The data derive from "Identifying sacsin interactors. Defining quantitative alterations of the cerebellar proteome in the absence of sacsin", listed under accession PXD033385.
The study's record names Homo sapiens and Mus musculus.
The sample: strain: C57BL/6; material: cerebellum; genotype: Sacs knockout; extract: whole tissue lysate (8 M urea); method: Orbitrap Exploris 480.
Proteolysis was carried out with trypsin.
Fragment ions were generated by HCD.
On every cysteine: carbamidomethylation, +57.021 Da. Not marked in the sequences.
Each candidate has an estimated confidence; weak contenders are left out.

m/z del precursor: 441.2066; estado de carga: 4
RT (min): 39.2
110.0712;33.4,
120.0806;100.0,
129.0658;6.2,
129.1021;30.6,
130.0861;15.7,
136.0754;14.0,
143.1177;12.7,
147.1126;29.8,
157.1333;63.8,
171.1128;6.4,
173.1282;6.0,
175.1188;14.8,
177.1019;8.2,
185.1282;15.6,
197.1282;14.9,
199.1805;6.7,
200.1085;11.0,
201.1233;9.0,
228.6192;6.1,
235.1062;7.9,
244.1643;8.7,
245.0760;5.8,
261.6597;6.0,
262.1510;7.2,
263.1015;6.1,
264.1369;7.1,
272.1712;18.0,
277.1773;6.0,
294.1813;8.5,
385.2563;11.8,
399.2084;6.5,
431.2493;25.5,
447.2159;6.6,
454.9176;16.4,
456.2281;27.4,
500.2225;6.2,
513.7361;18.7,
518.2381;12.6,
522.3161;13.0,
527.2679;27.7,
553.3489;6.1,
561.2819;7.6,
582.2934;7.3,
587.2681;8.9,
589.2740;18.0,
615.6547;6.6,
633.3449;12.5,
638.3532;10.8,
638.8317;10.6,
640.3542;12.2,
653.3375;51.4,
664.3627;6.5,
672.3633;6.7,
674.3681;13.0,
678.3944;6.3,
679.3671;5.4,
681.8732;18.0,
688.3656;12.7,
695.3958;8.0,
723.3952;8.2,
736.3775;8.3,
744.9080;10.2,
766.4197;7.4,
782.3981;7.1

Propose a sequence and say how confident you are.
MRETAFDEEMHLPR
P(correct): 99%

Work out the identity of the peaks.
- immonium F, 120.0806
- immonium H, 110.0712
- y7²⁺, 456.2281
- y8²⁺, 513.7361
- b5, 589.2740
- y2, 272.1712
- y1, 175.1188
- y4, 522.3161
- b4, 518.2381
- y3, 385.2563
- y9²⁺, 587.2681
- a5, 561.2819
- y6, 782.3981
- y7-H2O²⁺, 447.2159
- b4-H2O, 500.2225
- y4²⁺, 261.6597